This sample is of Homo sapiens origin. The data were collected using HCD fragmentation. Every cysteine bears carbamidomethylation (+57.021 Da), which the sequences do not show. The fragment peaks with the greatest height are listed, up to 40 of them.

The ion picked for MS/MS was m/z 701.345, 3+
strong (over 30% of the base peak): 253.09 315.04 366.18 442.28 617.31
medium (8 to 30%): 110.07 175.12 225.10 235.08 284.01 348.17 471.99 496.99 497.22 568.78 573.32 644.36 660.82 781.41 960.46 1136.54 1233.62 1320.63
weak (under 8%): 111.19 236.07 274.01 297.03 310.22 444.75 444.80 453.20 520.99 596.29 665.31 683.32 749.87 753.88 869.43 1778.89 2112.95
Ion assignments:
y1	175.12
y4	442.28
y5	573.32
y6	644.36
y7	781.41
y10	1136.54
y10^2+	568.78
y11	1233.62
y11^2+	617.31
y12	1320.63
y12^2+	660.82
y14^2+	753.88
b2	253.09
b3	366.18
b4	497.22
b5	596.29
b6	683.32
b8	869.43
b2-18	235.08
b2-17	236.07
b3-18	348.17
b6-18	665.31
a2	225.10
int. PPEE	453.20
H immonium	110.07
Possible peptides:
- N[+0.9840]HIMVSVSPPEEHAMPIGR - firm
Matched intensity: 75%
Species: Homo sapiens